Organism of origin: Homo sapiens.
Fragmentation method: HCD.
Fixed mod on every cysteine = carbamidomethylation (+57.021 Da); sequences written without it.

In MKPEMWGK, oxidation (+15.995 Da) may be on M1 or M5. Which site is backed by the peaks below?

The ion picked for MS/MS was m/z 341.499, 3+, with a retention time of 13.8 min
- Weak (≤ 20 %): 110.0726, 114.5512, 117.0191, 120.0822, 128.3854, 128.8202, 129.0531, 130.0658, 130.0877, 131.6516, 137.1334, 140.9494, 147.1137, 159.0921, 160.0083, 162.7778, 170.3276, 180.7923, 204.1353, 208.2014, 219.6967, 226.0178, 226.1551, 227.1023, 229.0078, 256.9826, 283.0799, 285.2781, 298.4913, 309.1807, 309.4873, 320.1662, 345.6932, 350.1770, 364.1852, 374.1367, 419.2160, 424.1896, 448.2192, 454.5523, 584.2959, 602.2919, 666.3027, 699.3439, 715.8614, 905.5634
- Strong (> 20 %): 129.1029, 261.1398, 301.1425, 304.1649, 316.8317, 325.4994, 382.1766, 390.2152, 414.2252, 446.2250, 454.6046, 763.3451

The fragment evidence, y6++ at 382.1766, y7++ at 446.2250 and y6+ at 763.3451, agrees with M5 but not with M1. M5 is the modified position, so the peptide reads MKPEM[+15.9949]WGK.

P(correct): 99%
What each peak is: y1+ 147.1137, y2+ 204.1353, y3+ 390.2152, y6+ 763.3451, y6++ 382.1766, y7++ 446.2250, y1-H2O+ 129.1029, y1-NH3+ 130.0877, y5-CH4SO+ 602.2919, y6-CH4SO+ 699.3439, y6-CH4SO++ 350.1770, y7-CH4SO++ 414.2252, precursor-CH4SO+++ 320.1662, int PEM[+15.9949] 374.1367, Imm-W 159.0921